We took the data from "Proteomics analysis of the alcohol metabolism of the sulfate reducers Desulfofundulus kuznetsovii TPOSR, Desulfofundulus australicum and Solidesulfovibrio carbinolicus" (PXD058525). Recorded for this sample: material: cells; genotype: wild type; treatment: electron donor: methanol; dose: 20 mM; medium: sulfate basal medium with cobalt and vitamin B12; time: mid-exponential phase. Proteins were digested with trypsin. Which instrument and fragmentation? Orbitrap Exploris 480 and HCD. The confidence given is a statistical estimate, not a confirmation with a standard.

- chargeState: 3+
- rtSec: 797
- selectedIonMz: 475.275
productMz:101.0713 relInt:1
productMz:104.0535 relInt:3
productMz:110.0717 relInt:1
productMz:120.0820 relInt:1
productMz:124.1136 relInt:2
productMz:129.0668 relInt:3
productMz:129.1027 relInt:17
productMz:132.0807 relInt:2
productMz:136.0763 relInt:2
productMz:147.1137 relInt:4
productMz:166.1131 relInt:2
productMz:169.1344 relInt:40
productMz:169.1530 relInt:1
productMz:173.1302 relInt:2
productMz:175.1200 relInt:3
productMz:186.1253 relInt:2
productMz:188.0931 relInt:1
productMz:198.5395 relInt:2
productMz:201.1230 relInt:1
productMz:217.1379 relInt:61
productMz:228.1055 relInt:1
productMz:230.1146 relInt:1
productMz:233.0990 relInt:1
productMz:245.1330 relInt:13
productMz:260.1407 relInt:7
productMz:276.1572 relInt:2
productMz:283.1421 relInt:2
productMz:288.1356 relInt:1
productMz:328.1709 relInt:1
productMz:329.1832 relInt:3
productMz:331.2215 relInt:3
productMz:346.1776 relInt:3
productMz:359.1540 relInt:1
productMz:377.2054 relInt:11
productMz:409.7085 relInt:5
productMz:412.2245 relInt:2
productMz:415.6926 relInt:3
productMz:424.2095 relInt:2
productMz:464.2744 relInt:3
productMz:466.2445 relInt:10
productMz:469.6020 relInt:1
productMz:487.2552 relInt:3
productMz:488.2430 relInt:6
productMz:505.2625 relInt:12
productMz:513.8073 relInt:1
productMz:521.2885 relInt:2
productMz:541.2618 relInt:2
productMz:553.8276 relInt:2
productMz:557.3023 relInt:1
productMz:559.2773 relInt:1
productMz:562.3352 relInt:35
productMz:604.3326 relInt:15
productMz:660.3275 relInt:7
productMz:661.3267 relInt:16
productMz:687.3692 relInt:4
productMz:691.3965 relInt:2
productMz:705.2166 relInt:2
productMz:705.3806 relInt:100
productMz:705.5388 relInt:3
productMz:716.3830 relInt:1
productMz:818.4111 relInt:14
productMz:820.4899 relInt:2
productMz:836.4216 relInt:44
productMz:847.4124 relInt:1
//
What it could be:
#1 DGKPVGVLTPERR (probable, 90%)
Modifications: none | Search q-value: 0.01 | Source protein: Cytochrome C biogenesis protein CcmF (C3Y92_10830, A0A4P6I1M4) | Precursor neutral mass: 1422.803 Da
Fragment assignments:
- y2(2+), 166.1131
- y1, 175.1200
- b3-18, 283.1421
- y2, 331.2215
- y8(2+), 464.2744
- precursor-17(3+), 469.6020
- y9(2+), 513.8073
- y10-17(2+), 553.8276
- y10(2+), 562.3352
Likely co-fragmented peptide: IMTVQTEK, 2+, precursor 475.26. Ions: y1 147.1137, b2 245.1330, y2 276.1572, y3 377.2054, y4 505.2625, y5 604.3326, y6 705.3806, y7 836.4216